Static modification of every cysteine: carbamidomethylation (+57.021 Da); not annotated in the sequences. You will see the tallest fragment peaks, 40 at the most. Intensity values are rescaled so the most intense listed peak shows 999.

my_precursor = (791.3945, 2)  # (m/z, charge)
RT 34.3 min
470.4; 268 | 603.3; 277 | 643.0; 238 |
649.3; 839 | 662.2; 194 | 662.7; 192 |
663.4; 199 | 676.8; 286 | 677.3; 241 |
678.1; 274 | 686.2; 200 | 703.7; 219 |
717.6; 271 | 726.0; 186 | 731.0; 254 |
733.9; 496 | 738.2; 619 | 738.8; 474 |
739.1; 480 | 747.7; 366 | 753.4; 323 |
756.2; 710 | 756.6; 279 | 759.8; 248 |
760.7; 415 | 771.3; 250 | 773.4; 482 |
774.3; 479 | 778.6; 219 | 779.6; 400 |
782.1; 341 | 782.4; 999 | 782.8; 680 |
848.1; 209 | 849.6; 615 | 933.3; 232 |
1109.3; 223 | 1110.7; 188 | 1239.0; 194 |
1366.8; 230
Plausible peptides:
1. SKQEMESISTGLGSK, probability 0.90
Monoisotopic mass: 1580.7716 Da; Intensity explained: 25%; Backbone bonds with an ion: 5 of 14; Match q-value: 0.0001; Source protein: Zinc finger CCCH domain-containing protein 52 (At5g06770, Q9FG30); Position in protein: 24-38; Observed mass: 1580.774 Da; Order taken from the database: Q3-E4, M5-E6, S7-I8, S9-K15
Identified fragments:
y(7) 649.3
y(9) 849.6
y(11) 1109.3
y(13) 1366.8
y(14)(2+) 747.7
b(8) 933.3
precursor-H2O(2+) 782.4

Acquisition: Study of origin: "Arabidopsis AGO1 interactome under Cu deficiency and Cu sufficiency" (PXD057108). Taxonomy: Arabidopsis thaliana. Sample details: strain: Col-0; material: seedlings; time: 12 days growth; extract: Strep-Tactin affinity purification of TST-AGO1 complexes. Enzymatic digestion was performed using trypsin. Mass spectrometer Orbitrap Fusion, fragmentation CID. Fragment tolerance: 0.5 m/z.